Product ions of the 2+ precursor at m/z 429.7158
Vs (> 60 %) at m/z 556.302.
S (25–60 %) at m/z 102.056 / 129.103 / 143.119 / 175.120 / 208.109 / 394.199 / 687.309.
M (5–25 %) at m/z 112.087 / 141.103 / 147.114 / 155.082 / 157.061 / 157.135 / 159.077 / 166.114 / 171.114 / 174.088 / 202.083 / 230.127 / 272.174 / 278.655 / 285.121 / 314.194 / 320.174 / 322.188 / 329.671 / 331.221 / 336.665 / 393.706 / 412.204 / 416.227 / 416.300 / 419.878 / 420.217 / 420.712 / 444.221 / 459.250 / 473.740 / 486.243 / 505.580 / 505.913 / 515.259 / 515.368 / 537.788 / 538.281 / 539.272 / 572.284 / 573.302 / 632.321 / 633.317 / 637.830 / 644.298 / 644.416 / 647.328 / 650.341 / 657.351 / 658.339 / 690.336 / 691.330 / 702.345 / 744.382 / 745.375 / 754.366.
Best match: NSTPHFR
Chance of being right: 0.99
PTMs: none; Monoisotopic mass: 857.4144 Da; Mass error: +3.1 ppm; Intensity explained: 30%; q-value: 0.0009; Source protein: ATP phosphoribosyltransferase regulatory subunit (hisZ, A0A8S0VXX7); Organism: Acididesulfobacillus acetoxydans; Measured neutral mass: 857.417 Da
Matched peaks: 175.120 [y1 +R]; 322.188 [y2 +F]; 459.250 [y3 +H]; 556.302 [y4 +P]; 278.655 [y4++]; 657.351 [y5 +T]; 744.382 [y6 +S]; 202.083 [b2 +NS]; 539.272 [y4-NH3]; 320.174 [y5-H2O++]; 285.121 [b3-H2O]; 174.088 [a2]; 420.712 [parent-H2O++]; 112.087 [imm. R-NH3]
Probably mixed in: RGTEAEEVIRK, charge 3, m/z 429.91; its peaks: 147.114 [y1]; 416.300 [y3]; 444.221 [b4]; 515.259 [b5]; 515.368 [y4]; 644.416 [y5]

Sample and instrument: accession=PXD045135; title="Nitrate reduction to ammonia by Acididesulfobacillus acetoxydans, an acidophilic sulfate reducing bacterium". The sample material stems from Acididesulfobacillus acetoxydans. Experimental condition: strain: DSM 29876; material: cells; medium: anoxic basal medium with glycerol and yeast extract; time: mid-exponential phase; treatment: sulfate as electron acceptor (20 mM sulfate). Proteolytic enzyme: trypsin. Data were collected with HCD fragmentation on Orbitrap Exploris 480.